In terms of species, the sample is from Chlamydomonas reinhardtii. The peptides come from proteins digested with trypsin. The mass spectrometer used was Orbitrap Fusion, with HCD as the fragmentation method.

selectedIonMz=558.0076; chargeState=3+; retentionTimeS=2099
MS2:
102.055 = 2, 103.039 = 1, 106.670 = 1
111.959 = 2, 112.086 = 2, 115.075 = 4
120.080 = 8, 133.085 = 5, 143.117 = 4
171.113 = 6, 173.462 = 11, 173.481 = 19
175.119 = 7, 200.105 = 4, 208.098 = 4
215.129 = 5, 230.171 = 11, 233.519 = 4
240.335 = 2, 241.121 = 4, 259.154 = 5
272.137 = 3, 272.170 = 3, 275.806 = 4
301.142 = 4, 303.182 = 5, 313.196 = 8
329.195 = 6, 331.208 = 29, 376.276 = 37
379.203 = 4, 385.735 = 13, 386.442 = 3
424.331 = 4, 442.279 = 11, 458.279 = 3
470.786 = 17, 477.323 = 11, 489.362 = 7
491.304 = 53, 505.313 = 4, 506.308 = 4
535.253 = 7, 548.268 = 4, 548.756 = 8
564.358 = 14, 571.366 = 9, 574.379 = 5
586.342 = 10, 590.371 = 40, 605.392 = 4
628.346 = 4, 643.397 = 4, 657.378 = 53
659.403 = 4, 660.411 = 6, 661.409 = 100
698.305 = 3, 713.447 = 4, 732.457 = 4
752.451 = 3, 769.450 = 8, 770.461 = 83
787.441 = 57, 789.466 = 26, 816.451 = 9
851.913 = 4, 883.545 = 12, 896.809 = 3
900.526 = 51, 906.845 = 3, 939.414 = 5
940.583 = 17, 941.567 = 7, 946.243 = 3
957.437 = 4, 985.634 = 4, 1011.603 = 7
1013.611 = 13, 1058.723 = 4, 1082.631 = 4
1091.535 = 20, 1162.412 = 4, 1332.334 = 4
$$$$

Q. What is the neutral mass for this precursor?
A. The calculation (m/z − 1.00728) × 3 returns 1671.001 Da.

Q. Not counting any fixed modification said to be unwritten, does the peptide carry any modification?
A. Yes, the peptide bears a TMT 6/10/11-plex tag on the N-terminus and a TMT 6/10/11-plex tag on K12.

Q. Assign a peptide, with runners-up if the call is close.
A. (tmt)-NLEALLGAAVDK(tmt) (0.99)

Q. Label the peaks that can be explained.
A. {"102.06": "imm E", "143.12": "internal LG-CO", "171.11": "internal LG", "200.11": "internal GAA", "230.17": "tag ion", "331.21": "y4++", "376.28": "y1", "491.30": "y2", "586.34": "b3", "590.37": "y3", "643.40": "y4-H2O", "657.38": "b4", "661.41": "y4", "752.45": "b5-H2O", "770.46": "b5", "789.47": "y6", "883.55": "b6", "1011.60": "b8"}

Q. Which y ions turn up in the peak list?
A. y1, y2, y3, y4 and y6.

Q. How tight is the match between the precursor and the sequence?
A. With a calculated m/z of 558.0064, the error comes to +2.2 ppm.

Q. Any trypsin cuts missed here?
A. No missed sites.